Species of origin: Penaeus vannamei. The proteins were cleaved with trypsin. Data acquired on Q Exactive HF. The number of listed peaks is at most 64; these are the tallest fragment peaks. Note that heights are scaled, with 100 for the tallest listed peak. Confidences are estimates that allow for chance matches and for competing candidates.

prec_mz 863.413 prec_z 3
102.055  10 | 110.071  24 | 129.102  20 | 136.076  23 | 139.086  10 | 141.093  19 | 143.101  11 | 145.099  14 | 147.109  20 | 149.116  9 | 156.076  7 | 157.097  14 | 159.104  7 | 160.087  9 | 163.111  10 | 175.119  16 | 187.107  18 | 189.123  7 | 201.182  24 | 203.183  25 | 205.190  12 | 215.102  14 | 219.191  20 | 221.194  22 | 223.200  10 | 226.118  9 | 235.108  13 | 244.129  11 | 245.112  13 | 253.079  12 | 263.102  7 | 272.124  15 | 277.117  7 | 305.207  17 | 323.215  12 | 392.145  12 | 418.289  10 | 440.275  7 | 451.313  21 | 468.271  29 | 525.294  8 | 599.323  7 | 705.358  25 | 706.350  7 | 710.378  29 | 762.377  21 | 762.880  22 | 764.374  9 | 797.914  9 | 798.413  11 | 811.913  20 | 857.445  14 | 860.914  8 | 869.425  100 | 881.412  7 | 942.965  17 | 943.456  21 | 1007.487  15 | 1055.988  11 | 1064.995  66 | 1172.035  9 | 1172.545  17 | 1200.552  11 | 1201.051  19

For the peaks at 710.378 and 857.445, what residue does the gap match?
Difference 147.067, in line with phenylalanine (F) (residue mass 147.068).

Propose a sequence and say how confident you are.
[iTRAQ8plex]-YGGQFPSRPDNVDFEDVDGVA (prob. 0.99)

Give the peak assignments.
- 189.123: y2
- 468.271: b1
- 525.294: b2
- 710.378: b4
- 857.445: b5
- 599.323: b8^2
- 705.358: b10^2
- 762.377: b11^2
- 811.913: b12^2
- 869.425: b13^2
- 942.965: b14^2
- 1007.487: b15^2
- 1064.995: b16^2
- 1172.035: b18^2
- 1200.552: b19^2
- 860.914: b13-NH3^2
- 1055.988: b16-H2O^2
- 440.275: a1
- 129.102: internal-GV-CO
- 157.097: internal-GV
- 187.107: internal-VD-CO
- 215.102: internal-VD
- 235.108: internal-DF-CO
- 263.102: internal-DF
- 272.124: internal-VDG
- 277.117: internal-FE
- 392.145: internal-DFE
- 102.055: immonium E
- 136.076: immonium Y
- 762.880: b11^2 13C
- 1172.545: b18^2 13C
- 1201.051: b19^2 13C